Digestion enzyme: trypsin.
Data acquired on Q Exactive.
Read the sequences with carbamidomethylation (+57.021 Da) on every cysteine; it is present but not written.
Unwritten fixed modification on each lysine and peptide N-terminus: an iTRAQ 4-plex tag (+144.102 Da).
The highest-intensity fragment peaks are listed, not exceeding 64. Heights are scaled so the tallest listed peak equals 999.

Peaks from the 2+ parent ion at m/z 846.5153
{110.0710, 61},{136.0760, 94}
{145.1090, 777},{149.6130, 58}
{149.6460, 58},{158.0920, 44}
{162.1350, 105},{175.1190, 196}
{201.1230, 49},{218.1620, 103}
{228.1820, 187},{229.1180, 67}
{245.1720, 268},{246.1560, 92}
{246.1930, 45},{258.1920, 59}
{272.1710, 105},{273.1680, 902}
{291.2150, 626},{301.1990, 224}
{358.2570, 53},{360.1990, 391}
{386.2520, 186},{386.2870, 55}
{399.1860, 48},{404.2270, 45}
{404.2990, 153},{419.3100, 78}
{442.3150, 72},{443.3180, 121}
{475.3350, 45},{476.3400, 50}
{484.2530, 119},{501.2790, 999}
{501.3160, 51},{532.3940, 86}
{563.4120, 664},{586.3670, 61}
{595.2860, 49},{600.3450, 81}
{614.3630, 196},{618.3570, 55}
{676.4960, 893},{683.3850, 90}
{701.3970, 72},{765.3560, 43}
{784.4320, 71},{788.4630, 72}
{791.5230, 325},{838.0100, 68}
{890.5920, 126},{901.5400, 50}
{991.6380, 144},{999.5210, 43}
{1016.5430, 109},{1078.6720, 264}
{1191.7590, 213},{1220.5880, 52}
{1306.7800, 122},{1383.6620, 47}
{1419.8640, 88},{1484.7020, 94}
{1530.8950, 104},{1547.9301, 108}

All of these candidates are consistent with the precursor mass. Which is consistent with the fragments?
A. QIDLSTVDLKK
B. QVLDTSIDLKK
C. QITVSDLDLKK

Choice A (QIDLSTVDLKK).

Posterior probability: 0.99
Peak labels: {"tag ion": 145.1090, "LS internal": 201.1230, "ID internal": 229.1180, "a1": 245.1720, "b1": 273.1680, "y1": 291.2150, "a2": 358.2570, "b2": 386.2520, "LK internal": 386.2870, "b3-NH3": 484.2530, "b3": 501.2790, "DLK internal": 501.3160, "y2": 563.4120, "a4": 586.3670, "b4": 614.3630, "y3": 676.4960, "b5-H2O": 683.3850, "b5": 701.3970, "b6-H2O": 784.4320, "y4": 791.5230, "prec-NH3++": 838.0100, "y5": 890.5920, "y6": 991.6380, "b8-NH3": 999.5210, "b8": 1016.5430, "y7": 1078.6720, "y8": 1191.7590, "y9": 1306.7800, "y10": 1419.8640}